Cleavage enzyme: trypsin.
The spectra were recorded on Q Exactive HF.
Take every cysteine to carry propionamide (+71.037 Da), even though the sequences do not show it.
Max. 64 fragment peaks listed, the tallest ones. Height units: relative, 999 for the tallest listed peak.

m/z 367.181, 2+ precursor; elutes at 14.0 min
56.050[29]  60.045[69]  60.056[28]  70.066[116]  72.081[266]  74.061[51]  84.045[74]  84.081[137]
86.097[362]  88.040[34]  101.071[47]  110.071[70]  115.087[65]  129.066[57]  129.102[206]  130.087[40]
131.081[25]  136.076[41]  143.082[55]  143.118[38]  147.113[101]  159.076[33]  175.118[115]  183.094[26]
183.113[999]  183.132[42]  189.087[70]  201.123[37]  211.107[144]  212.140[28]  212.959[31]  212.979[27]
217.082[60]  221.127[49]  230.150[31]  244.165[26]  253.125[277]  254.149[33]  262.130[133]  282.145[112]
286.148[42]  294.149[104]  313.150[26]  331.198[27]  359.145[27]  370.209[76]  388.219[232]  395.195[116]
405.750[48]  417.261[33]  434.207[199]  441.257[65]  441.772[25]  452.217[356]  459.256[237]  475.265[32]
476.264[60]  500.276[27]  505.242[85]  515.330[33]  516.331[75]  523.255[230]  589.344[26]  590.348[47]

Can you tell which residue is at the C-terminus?
It is lysine (K).

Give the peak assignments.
[(147.113, "y1"), (294.149, "y2"), (395.195, "y3"), (452.217, "y4"), (523.255, "y5"), (262.130, "y5 2+"), (211.107, "b2"), (282.145, "b3"), (129.102, "y1-H2O"), (130.087, "y1-NH3"), (230.150, "y2-CH4SO"), (331.198, "y3-CH4SO"), (388.219, "y4-CH4SO"), (434.207, "y4-H2O"), (459.256, "y5-CH4SO"), (505.242, "y5-H2O"), (253.125, "y5-H2O 2+"), (84.045, "a1"), (183.113, "a2"), (254.149, "a3"), (129.066, "internal AG"), (131.081, "internal GT-CO"), (159.076, "internal GT"), (72.081, "imm(V)"), (74.061, "imm(T)"), (84.081, "imm(K-NH3)"), (101.071, "imm(Q)")]

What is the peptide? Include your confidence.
{"[Gln->pyro-Glu]-QVAGTM[Oxidation]K": 0.99}

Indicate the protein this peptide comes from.
ATP synthase F(1) complex subunit alpha, mitochondrial (ATP5F1A, P19483), residues 428 to 434.